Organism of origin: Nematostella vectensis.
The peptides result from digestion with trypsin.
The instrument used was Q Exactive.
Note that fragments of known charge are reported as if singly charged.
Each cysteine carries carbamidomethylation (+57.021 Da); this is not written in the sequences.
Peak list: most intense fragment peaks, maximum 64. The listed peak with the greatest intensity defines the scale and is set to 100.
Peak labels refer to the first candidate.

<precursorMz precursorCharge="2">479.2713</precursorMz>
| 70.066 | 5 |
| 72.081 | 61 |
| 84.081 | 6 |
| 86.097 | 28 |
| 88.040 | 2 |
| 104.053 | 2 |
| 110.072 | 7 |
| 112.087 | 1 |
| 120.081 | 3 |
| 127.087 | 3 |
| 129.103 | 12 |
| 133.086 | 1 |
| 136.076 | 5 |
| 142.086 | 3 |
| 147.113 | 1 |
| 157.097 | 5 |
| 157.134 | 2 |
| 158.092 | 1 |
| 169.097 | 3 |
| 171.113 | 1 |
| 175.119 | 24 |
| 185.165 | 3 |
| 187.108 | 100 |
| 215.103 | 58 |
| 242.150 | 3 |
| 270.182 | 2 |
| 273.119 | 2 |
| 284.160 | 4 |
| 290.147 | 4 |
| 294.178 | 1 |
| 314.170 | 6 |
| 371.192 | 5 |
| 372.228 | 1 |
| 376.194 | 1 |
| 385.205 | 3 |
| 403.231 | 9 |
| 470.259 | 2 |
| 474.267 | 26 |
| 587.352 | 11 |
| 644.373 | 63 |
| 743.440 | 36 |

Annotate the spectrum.
175.12 y1 +R
290.15 y2 +D
403.23 y3 +L
474.27 y4 +A
587.35 y5 +L
294.18 y5 2+
644.37 y6 +G
743.44 y7 +V
372.23 y7 2+
215.10 b2 +DV
314.17 b3 +V
371.19 b4 +G
158.09 y1-NH3
273.12 y2-NH3
88.04 a1
187.11 a2
129.10 VG-CO internal
157.10 VG internal
171.11 GL internal
242.15 GLA internal
270.18 VGL internal
72.08 immonium V
86.10 immonium L/I
112.09 immonium R-NH3

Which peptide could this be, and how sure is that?
DVVGLALDR
How sure: secure

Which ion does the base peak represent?
The ion observed at m/z 187.108 is a2. It represents the first 2 residues (DV), charge 1+, minus CO.

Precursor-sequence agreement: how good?
Computed m/z 479.2718, giving -1.1 ppm error.

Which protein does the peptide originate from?
Dihydropyrimidine dehydrogenase [NADP(+)] (NEMVEDRAFT_v1g190441, A7SJG5), residues 924 to 932.

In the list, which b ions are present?
b2, b3 and b4.